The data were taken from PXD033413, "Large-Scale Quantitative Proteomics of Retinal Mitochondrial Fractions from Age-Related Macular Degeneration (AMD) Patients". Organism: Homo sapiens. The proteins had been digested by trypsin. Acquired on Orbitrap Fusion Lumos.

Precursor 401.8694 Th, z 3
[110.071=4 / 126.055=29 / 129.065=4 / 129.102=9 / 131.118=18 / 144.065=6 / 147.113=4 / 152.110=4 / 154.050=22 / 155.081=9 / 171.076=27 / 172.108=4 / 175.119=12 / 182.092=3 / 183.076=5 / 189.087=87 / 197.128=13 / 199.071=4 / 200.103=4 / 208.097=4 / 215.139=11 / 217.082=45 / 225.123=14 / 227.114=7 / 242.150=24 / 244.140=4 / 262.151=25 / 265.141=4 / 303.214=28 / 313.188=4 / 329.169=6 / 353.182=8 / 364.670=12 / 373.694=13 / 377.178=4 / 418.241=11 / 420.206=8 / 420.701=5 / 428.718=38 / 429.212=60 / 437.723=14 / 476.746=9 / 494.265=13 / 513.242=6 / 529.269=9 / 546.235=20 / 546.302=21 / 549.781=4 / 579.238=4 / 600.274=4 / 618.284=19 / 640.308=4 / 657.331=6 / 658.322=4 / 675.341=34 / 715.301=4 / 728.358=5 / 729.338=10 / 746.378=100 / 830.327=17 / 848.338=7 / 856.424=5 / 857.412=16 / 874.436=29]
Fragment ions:
y1-H2O 129.102
y1 147.113
y2 2+ 152.110
int(QA-CO) 172.108
a2 189.087
b2-H2O 199.071
int(QA) 200.103
b2 217.082
int(IQ) 242.150
y4-NH3 2+ 265.141
y2 303.214
int(IQA) 313.188
y5-H2O 2+ 329.169
y6 2+ 373.694
y3 418.241
y7-H2O 2+ 428.718
y7-NH3 2+ 429.212
y7 2+ 437.723
y8 2+ 494.265
y4 546.302
y9-H2O 2+ 549.781
y5-H2O 657.331
y5-NH3 658.322
y5 675.341
y6 746.378
y7-H2O 856.424
y7-NH3 857.412
y7 874.436
Top hit: SEIQAEQDRK (0.99)
Chemical formula: C48H82N16O20
Calculated monoisotopic mass: 1202.5891 Da
Cleavages seen: 8 of 9
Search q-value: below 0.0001
Protein match: MICOS complex subunit MIC60 (IMMT, Q16891)
Residues: 458-467
Measured neutral mass: 1202.586 Da
Order not shown by the fragments: S1-E2